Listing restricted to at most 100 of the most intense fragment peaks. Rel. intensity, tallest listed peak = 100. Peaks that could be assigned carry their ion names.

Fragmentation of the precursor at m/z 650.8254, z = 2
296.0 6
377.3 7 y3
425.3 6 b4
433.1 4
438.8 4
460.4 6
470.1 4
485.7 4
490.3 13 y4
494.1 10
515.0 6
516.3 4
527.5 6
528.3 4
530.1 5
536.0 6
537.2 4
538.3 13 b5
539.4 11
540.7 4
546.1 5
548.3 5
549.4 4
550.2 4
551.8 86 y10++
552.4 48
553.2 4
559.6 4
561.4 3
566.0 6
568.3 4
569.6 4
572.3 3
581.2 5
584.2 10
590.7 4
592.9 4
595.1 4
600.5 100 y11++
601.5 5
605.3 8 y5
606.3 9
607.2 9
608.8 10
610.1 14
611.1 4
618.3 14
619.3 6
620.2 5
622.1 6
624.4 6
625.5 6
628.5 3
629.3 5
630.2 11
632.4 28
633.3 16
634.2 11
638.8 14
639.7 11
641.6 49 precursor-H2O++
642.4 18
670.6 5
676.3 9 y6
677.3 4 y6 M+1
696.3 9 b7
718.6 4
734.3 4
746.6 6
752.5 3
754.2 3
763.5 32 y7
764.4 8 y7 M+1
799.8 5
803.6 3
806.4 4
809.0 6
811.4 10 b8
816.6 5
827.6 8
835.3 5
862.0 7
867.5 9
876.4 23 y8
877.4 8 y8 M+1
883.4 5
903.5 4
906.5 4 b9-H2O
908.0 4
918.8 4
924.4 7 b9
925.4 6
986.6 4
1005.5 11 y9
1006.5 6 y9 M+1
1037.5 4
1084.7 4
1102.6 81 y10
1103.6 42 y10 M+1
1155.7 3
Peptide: TPPELSADISDR, probability 99%
Mods: none
Formula: C54H89N15O22
Calculated monoisotopic mass: 1299.6307 Da
Backbone bonds with an ion: 9 of 11
Order taken from the database: S10-R12

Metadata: The sample was sourced from Granulicella sp. Sample conditions: strain: 5B5; genome: CP046444; material: cells (cytosolic protein extract); time: day 4 of growth; medium: PSYL5 medium. The enzyme used for digestion was trypsin. Peptides were fragmented with CID and the spectra were recorded on LTQ Orbitrap Velos. Expect fragment mass errors of up to 0.5 m/z.